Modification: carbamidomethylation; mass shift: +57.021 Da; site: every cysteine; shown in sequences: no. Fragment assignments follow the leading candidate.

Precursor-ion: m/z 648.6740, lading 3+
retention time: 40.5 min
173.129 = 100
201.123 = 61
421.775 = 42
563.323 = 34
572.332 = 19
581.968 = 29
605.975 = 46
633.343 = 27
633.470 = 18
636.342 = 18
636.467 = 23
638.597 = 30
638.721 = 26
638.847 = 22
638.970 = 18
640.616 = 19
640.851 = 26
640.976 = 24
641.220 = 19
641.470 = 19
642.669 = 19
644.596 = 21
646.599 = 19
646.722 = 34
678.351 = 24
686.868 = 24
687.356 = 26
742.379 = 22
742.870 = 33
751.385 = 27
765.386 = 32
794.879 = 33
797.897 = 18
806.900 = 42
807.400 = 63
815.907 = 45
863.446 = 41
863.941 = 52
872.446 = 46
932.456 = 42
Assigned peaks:
a2	173.13
b2	201.12
y6²⁺	421.78
y8-H2O²⁺	563.32
y8²⁺	572.33
y14³⁺	581.97
precursor-H2O³⁺	642.67
y11-NH3²⁺	678.35
y11²⁺	686.87
y12-H2O²⁺	742.38
y12-NH3²⁺	742.87
y12²⁺	751.39
y13-H2O²⁺	806.90
y13-NH3²⁺	807.40
y13²⁺	815.91
y14-H2O²⁺	863.45
y14-NH3²⁺	863.94
y14²⁺	872.45
Peptide: SLIEEGGDWDRRNRLK
Conf.: 0.90
Modified residues: none; Calculated mass: 1942.9973 Da; Taxon: Homo sapiens; Neutral mass: 1943.000 Da; Stretches of unproven order: S1-L2, G6-D8, W9-D10, R11-K16

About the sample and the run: Material from Homo sapiens was analysed. Sample details: strain: U2OS; treatment: untreated; time: 0 h; extract: His10-SUMO-2 conjugate purification (denaturing). Proteolysis was carried out with trypsin. The peptide ions were fragmented by HCD.